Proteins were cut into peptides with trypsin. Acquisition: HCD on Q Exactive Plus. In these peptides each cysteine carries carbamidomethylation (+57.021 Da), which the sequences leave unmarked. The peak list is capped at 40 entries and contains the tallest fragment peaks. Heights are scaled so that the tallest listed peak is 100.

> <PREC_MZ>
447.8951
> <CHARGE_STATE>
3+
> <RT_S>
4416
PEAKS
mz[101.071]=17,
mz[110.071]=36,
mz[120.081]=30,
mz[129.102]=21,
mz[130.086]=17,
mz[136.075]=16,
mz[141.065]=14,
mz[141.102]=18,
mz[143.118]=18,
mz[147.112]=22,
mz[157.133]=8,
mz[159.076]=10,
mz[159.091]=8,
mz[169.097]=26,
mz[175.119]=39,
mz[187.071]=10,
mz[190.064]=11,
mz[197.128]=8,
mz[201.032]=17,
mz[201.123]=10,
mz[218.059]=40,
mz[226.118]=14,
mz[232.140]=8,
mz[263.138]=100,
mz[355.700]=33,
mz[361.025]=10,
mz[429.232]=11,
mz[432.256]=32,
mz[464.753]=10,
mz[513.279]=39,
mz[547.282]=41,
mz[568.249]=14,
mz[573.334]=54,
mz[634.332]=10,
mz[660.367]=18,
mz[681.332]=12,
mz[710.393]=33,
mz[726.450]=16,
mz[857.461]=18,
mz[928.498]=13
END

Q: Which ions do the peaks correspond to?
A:
ion	m/z
y1	175.119
y5	573.334
y6	710.393
y6(2+)	355.700
y7	857.461
y7(2+)	429.232
y8	928.498
y8(2+)	464.753
y9(2+)	513.279
b2	218.059
a2	190.064
PA-CO internal	141.102
PA internal	169.097
VP internal	197.128
imm H	110.071
imm F	120.081

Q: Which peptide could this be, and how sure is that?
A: GCVPAFHGIVER (0.99)

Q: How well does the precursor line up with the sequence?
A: The theoretical m/z is 447.8959, which gives an error of -1.8 ppm.

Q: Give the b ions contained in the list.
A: b2.